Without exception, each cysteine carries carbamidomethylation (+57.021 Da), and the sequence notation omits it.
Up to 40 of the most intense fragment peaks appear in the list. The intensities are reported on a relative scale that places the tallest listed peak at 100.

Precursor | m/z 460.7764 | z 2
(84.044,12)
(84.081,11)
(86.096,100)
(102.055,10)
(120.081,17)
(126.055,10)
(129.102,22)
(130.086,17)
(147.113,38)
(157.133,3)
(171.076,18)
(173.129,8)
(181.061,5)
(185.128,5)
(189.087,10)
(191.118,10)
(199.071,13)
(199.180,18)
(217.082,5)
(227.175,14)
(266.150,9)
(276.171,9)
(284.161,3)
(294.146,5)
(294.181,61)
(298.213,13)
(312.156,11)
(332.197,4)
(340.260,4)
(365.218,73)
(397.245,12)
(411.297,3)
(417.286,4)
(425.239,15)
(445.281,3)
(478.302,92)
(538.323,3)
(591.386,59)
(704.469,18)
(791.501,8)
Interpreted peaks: 147.113 [y1] | 294.181 [y2] | 365.218 [y3] | 478.302 [y4] | 591.386 [y5] | 704.469 [y6] | 791.501 [y7] | 217.082 [b2] | 129.102 [y1-H2O] | 130.086 [y1-NH3] | 276.171 [y2-H2O] | 199.071 [b2-H2O] | 312.156 [b3-H2O] | 425.239 [b4-H2O] | 538.323 [b5-H2O] | 102.055 [a1] | 189.087 [a2] | 157.133 [int. LA-CO] | 185.128 [int. LA] | 199.180 [int. LL-CO] | 227.175 [int. LL] | 298.213 [int. LLA] | 332.197 [int. LAF] | 340.260 [int. LLL] | 411.297 [int. LLLA] | 445.281 [int. LLAF] | 84.044 [imm. E-H2O] | 84.081 [imm. K-NH3] | 86.096 [imm. L/I] | 120.081 [imm. F]
Best hit: ESLLLAFK (99%)
Modified residues: none | Elemental formula: C44H73N9O12 | Theoretical neutral mass: 919.5379 Da | Matched intensity: 89% | Source protein: Plastid-lipid-associated protein 13 (KIW84_062793, A0A9D4W5Y0) | Taxon: Pisum sativum | Order taken from the database: none

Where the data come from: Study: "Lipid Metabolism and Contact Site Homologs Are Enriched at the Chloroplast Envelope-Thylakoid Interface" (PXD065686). The sample material stems from Lathyrus oleraceus. The study asks how lipids move from the chloroplast envelope to the thylakoid membrane, testing for direct membrane contacts. Pea chloroplast membranes were split into inner envelope and thylakoid fractions and then separated on continuous sucrose gradients. Serial gradient fractions were profiled by proteomics to find proteins enriched in an intermediate-density membrane population. The sample: material: chloroplast membrane fraction; extract: sucrose gradient membrane fraction, in-gel tryptic digest. Cleaved with trypsin. Instrument for these spectra: Orbitrap Eclipse.